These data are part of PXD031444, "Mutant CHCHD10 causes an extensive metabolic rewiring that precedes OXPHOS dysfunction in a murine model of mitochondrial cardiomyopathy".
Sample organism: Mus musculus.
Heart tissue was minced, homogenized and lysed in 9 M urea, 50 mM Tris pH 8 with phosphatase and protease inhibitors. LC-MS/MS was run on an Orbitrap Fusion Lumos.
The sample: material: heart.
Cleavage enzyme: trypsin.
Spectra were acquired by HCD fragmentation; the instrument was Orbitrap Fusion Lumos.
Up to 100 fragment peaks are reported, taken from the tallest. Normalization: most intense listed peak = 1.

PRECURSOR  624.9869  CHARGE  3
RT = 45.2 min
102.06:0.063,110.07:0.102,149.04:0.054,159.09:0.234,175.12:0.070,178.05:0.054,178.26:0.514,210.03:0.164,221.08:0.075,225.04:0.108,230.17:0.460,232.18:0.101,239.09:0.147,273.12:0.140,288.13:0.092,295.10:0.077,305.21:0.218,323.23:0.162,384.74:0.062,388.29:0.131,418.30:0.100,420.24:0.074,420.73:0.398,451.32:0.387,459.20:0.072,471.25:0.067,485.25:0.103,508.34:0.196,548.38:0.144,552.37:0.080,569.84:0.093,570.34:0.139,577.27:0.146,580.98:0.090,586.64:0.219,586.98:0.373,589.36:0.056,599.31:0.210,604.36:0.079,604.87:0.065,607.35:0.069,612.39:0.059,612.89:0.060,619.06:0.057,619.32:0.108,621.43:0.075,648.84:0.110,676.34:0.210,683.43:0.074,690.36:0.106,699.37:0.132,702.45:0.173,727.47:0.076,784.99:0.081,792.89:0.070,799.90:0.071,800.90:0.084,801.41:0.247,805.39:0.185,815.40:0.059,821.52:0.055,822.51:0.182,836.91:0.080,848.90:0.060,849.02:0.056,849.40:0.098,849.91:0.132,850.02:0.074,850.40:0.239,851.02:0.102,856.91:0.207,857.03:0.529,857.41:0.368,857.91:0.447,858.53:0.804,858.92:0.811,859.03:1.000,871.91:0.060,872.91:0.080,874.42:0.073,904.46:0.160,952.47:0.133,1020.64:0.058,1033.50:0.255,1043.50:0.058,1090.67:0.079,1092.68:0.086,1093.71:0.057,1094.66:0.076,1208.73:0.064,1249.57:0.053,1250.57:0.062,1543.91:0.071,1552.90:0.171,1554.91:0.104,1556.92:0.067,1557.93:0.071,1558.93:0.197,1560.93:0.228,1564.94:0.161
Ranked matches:
1. (+304.21)-YRTDEVEVTWRD	very strong, 99%
Modified residues: a TMTpro tag on the N-terminus
Monoisotopic mass: 1871.9338 Da
Intensity explained: 20%
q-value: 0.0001
Species: Mus musculus
Fragment matches: {"577.27": "y4", "676.34": "y5", "805.39": "y6", "904.46": "y7", "1033.50": "y8", "1249.57": "y10", "420.73": "b4++", "485.25": "b5++", "599.31": "b7++", "648.84": "b8++", "699.37": "b9++", "273.12": "y2-NH3", "459.20": "y3-NH3", "607.35": "b2-NH3", "952.47": "b5-NH3", "690.36": "b9-H2O++", "619.32": "precursor-NH3+++", "102.06": "E immonium", "159.09": "W immonium", "305.21": "cleaved tag", "1250.57": "y10 isotope"}